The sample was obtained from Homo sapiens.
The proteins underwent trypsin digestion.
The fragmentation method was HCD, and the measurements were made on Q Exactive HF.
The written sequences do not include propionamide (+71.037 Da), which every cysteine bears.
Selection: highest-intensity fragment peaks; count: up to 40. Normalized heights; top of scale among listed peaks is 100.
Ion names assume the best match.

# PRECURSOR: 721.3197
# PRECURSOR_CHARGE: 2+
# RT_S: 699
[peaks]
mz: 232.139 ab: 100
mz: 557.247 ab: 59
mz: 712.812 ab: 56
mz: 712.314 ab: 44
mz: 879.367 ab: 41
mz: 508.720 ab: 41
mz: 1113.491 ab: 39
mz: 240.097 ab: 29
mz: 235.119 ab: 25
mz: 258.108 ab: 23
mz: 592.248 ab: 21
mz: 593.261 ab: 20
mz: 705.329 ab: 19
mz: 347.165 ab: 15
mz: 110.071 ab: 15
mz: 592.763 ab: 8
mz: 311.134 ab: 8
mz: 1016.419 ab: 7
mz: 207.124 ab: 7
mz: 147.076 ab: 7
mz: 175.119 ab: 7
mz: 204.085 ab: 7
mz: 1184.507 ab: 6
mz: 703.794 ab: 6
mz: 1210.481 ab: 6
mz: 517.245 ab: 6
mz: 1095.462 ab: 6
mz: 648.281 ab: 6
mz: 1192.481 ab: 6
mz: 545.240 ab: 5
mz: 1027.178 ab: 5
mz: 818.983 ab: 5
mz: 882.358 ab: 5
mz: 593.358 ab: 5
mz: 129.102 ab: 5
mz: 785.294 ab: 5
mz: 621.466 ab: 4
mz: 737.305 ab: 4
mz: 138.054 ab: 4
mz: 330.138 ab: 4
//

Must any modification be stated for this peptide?
Yes (deamidation on N10).

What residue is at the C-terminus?
That is arginine (R).

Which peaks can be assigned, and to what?
mz,ion
175.119,y1 +R
232.139,y2 +G
347.165,y3 +N[+0.9840]
592.248,y5 +CA
705.329,y6 +I
879.367,y7 +C
1016.419,y8 +H
508.720,y8²⁺
1113.491,y9 +P
557.247,y9²⁺
1184.507,y10 +A
592.763,y10²⁺
258.108,b2 +EQ
737.305,b6
1095.462,b9 +ICA
1210.481,b10 +N[+0.9840]
330.138,y3-NH3
648.281,y11-NH3²⁺
240.097,b2-H2O
311.134,b3-H2O
545.240,b5-H2O
1192.481,b10-H2O
712.314,prec-H2O²⁺
712.812,prec-NH3²⁺
207.124,int PH-CO
235.119,int PH
110.071,imm. H

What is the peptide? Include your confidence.
EQAPHCICAN[+0.9840]GR (prob. 99%)